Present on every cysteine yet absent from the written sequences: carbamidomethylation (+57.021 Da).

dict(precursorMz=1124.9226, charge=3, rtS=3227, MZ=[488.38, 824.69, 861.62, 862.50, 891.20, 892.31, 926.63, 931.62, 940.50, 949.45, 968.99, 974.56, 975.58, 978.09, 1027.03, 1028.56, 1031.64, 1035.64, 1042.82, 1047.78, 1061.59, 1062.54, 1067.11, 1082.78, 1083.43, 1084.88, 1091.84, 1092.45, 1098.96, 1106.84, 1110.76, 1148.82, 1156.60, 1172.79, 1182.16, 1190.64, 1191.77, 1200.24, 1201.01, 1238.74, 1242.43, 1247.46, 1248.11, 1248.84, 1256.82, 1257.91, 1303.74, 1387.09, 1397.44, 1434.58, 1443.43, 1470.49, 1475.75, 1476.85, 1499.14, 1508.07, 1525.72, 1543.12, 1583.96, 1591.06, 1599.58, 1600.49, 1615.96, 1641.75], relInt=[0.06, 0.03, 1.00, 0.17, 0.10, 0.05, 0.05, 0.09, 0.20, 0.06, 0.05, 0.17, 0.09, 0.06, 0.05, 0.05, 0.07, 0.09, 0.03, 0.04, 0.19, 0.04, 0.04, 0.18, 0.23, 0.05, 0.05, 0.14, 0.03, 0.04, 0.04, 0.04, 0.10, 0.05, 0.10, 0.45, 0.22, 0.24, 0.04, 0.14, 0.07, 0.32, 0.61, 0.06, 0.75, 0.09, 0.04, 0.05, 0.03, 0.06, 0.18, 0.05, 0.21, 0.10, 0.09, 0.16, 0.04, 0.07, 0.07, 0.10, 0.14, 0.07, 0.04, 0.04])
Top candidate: VTEYSHPDVVITEIGGTVGDIESLPYLEAIR
Estimated confidence: strong
Error: +9.6 ppm; Intensity explained: 65%; Cleavages seen: 13 of 30; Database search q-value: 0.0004; Taxon: Acetobacterium wieringae; Observed mass: 3371.746 Da; Residues the ladder does not order: V1-S5, H6-V9, V10-I11, T12-V18, P25-L27, A29-I30
Assignments:
488.38 y4
861.62 y7
974.56 y8
1061.59 y9
1190.64 y10
1303.74 y11
1475.75 y13
1067.11 y20++
1397.44 y26++
1028.56 b9
949.45 b18++
978.09 b19++
1035.64 b20++
1156.60 b22++
1200.24 b23++
1256.82 b24++
1443.43 b27++
1508.07 b28++
1599.58 b30++
891.20 b17-H2O++
940.50 b18-H2O++
968.99 b19-H2O++
1247.46 b24-H2O++
1591.06 b30-H2O++
862.50 y7 iso1
975.58 y8 iso1
1062.54 y9 iso1
1191.77 y10 iso1
1476.85 y13 iso1

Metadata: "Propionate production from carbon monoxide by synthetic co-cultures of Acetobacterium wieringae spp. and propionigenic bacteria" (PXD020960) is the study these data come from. The study covers Acetobacterium wieringae and Anaerotignum neopropionicum DSM 3847. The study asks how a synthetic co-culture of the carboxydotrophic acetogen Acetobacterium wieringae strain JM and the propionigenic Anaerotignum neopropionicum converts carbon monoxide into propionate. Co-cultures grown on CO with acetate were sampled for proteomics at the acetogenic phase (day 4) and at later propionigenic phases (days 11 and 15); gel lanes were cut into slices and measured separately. Cell pellets lysed in SDS buffer with sonication; 60 µg protein run shortly on SDS-PAGE, lane cut into four slices, reduced, alkylated, in-gel trypsin digested, C18 cleanup; nanoLC C18 reversed phase, LTQ-Orbitrap XL positive mode, data-dependent CID MS/MS, label-free quantitation. Proteins were cut into peptides with trypsin. Fragmentation was carried out by CID. Fragments were measured at unit resolution, so match them within 0.5 m/z.